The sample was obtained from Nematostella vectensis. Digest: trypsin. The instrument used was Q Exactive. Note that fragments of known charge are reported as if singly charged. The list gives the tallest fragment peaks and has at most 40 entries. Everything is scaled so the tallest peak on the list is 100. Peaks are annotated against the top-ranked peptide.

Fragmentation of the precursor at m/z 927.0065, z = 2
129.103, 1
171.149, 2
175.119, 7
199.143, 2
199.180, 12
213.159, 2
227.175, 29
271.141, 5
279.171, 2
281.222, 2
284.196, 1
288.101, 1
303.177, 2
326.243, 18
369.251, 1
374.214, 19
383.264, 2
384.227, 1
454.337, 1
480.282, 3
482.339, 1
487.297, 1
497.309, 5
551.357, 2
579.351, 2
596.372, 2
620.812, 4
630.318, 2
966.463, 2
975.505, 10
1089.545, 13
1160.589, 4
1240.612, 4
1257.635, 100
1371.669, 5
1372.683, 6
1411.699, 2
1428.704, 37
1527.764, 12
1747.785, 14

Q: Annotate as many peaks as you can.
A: 175.119 -> y1 +R, 303.177 -> y2 +Q, 374.214 -> y3 +A, 487.297 -> y4 +I, 975.505 -> y8, 1089.545 -> y9 +N, 1160.589 -> y10 +A, 1257.635 -> y11 +P, 1371.669 -> y12 +N, 1428.704 -> y13 +G, 1527.764 -> y14 +V, 227.175 -> b2 +IL, 326.243 -> b3 +V, 482.339 -> b5 +VG, 596.372 -> b6 +N, 1240.612 -> y11-NH3, 620.812 -> y11-NH3^2+, 579.351 -> b6-NH3, 199.180 -> a2, 454.337 -> a5, 171.149 -> int VV-CO, 199.143 -> int VV, 213.159 -> int LV, 271.141 -> int VGN, 369.251 -> int LVVG, 1372.683 -> y12 iso1

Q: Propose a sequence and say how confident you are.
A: ILVVGNPANTNC[+57.0215]LIAQR
Conf.: 0.99

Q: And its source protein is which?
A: Malate dehydrogenase, cytoplasmic (NEMVEDRAFT_v1g185681, A7S4V3), residues 126 to 142.

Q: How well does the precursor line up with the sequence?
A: m/z (calc) = 927.0067; error = -0.2 ppm.

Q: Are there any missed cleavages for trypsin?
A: Count: 0.

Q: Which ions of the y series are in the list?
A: y1, y2, y3, y4, y8, y9, y10, y11, y12, y13 and y14.